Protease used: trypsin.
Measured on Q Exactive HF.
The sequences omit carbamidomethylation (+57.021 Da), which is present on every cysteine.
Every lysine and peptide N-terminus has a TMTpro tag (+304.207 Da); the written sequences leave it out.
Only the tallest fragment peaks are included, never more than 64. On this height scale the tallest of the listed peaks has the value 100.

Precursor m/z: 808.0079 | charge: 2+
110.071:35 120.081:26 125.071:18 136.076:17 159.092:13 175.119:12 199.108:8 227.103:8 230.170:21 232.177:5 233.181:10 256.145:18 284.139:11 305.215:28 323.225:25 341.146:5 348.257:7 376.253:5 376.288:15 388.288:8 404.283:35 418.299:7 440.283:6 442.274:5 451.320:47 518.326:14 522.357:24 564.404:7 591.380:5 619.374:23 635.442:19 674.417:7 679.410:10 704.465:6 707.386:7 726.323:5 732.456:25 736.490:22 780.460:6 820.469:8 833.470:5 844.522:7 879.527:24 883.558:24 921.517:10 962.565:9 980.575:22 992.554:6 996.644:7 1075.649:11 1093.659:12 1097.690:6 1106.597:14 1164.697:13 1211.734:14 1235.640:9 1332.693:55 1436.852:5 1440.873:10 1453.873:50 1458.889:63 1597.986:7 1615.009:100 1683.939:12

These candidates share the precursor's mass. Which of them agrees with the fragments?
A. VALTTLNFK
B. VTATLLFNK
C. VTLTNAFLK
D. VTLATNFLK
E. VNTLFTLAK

Answer: E (VNTLFTLAK).

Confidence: 99%
What each peak is: {"imm. F": 120.08, "cleaved tag": 305.22, "a1": 376.29, "b1": 404.28, "y1": 451.32, "b2": 518.33, "y2": 522.36, "a3": 591.38, "b3": 619.37, "y3": 635.44, "a4": 704.47, "b4": 732.46, "y4": 736.49, "b5": 879.53, "y5": 883.56, "b6-H2O": 962.57, "b6": 980.58, "y6": 996.64, "b7-H2O": 1075.65, "b7": 1093.66, "y7": 1097.69, "b8": 1164.70, "y8": 1211.73, "precursor": 1615.01}